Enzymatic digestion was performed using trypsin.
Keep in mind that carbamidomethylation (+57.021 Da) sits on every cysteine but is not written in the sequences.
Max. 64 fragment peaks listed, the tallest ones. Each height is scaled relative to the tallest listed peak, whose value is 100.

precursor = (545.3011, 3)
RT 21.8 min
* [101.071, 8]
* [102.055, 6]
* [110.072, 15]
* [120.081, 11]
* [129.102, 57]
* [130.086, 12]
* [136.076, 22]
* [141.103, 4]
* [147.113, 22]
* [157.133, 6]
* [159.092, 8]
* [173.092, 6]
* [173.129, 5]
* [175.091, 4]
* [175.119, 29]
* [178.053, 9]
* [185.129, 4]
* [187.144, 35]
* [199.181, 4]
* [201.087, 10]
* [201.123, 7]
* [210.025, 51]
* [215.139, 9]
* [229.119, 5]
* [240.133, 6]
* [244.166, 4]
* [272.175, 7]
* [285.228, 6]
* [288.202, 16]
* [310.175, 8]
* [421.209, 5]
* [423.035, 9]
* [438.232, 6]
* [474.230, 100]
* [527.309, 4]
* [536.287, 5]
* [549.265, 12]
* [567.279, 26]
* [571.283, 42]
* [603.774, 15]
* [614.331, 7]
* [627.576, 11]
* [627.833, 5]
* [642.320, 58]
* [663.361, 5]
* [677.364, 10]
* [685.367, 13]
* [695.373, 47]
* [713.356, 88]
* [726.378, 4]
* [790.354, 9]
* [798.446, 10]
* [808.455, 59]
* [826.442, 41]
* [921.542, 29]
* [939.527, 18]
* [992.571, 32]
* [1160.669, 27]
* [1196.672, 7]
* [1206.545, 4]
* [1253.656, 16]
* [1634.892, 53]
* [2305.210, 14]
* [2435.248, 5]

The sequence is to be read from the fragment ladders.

The 3+ precursor at m/z 545.3011 corresponds to a neutral mass of 1632.881 Da.

y series, read from the C-terminus, starting from water plus a proton (19.018):
y1 147.113: +128.095 = K
y2 310.175: +163.062 = Y
y3 438.232: +128.057 = Q
y4 567.279: +129.047 = E
y5 695.373: +128.094 = K
y6 808.455: +113.082 = L/I
y7 921.542: +113.087 = L/I
y8 992.571: +71.029 = A
y10 1160.669: +168.098 = possibly A + P
Final y -> MH+: 473.22 = a gap (residues unknown)

b ladder as read from the N-terminus, with a proton (1.007) as the base:
b 474.230: +473.223 = a gap (residues unknown)
b 571.283: +97.053 = P
b 642.320: +71.037 = A
b 713.356: +71.036 = A
b 826.442: +113.086 = L/I
b 939.527: +113.085 = L/I
b 1196.672: +257.145 = possibly E + K, or R + T
MH+ - H2O - last b ion: 419.21 = a gap (residues unknown)

Partial sequence: <473.223>PAALLKEQYK. Read L as L or I.

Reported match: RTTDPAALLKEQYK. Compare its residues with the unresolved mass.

473.223: RTTD, 473.223 by calculation
Total: 1632.884 Da calculated, 1632.881 Da from the precursor.

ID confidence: near certain, 99%
Interpreted peaks: 101.071 = Q immonium, 102.055 = E immonium, 129.102 = y1-H2O, 130.086 = y1-NH3, 136.076 = Y immonium, 147.113 = y1, 157.133 = int(AL-CO), 185.129 = int(AL), 240.133 = int(PAA), 310.175 = y2, 421.209 = y3-NH3, 438.232 = y3, 474.230 = b4, 549.265 = y4-H2O, 567.279 = y4, 571.283 = b5, 642.320 = b6, 677.364 = y5-H2O, 685.367 = a7, 695.373 = y5, 713.356 = b7, 798.446 = a8, 808.455 = y6, 826.442 = b8, 921.542 = y7, 939.527 = b9, 992.571 = y8, 1160.669 = y10, 1196.672 = b11